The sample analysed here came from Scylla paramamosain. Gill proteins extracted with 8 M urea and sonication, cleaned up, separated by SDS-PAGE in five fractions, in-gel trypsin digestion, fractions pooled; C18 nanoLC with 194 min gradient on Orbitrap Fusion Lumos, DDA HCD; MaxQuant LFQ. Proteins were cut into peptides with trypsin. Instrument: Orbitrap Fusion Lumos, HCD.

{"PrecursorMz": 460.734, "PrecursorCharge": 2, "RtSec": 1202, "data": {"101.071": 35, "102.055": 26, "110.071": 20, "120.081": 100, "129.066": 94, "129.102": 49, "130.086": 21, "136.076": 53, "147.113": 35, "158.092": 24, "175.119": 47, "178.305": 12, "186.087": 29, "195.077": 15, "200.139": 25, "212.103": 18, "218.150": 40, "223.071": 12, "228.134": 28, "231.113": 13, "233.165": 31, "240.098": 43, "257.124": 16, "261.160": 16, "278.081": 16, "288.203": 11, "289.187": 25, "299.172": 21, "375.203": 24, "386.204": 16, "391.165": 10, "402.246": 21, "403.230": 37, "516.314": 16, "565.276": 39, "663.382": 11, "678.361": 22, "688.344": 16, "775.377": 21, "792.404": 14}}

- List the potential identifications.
  GANLM[Dioxidation]NLR 0.90

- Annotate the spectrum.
  129.066 = b2, 175.119 = y1, 565.276 = y4, 101.071 = a2, 158.092 = y1-NH3, 678.361 = y5, 402.246 = y3, 775.377 = y6-NH3, 299.172 = internal ANL, 792.404 = y6, 288.203 = y2, 391.165 = internal NLM[Dioxidation]

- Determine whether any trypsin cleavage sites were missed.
  Zero missed sites.